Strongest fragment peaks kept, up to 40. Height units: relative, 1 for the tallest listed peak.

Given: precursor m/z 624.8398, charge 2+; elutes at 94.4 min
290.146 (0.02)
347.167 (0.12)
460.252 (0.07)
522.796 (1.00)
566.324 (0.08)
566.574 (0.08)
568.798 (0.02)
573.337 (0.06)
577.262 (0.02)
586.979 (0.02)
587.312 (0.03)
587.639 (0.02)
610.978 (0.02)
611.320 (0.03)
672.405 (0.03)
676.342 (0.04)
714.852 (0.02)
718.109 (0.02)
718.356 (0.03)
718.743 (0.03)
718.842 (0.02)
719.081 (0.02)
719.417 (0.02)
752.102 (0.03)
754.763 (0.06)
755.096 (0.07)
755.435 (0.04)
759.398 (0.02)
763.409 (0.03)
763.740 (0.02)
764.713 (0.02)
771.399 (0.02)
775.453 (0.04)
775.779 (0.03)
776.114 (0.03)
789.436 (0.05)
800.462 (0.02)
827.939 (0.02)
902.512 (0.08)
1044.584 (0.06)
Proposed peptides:
1. GFPFQVILGDR (confidence 0.99)
Modified residues: none
Precursor mass error: -1.0 ppm
Explained intensity: 63%
Backbone bonds with an ion: 7 of 10
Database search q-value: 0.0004
Measured neutral mass: 1247.665 Da
Order not shown by the fragments: G1-F2, P3-F4, D10-R11
Peaks accounted for: y2 at 290.146 | y3 at 347.167 | y4 at 460.252 | y5 at 573.337 | y6 at 672.405 | y7 at 800.462 | y9 at 1044.584 | y9^2 at 522.796 | b6 at 676.342 | b7 at 789.436 | b8 at 902.512

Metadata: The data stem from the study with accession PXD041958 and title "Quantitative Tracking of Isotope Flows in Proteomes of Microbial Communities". Chemoautotrophic acid mine drainage biofilms grown in laboratory bioreactors with (15NH4)2SO4 as nitrogen source; whole-cell protein extract digested and analysed by LC-MS/MS on an LTQ Orbitrap Velos with Orbitrap MS2. Sample conditions: organism: acid mine drainage microbial community; material: biofilm; time: time point 0; setting: laboratory bioreactor, 40 °C, aerobic. The sample was digested using trypsin. Acquisition details: instrument LTQ Orbitrap Velos, fragmentation CID.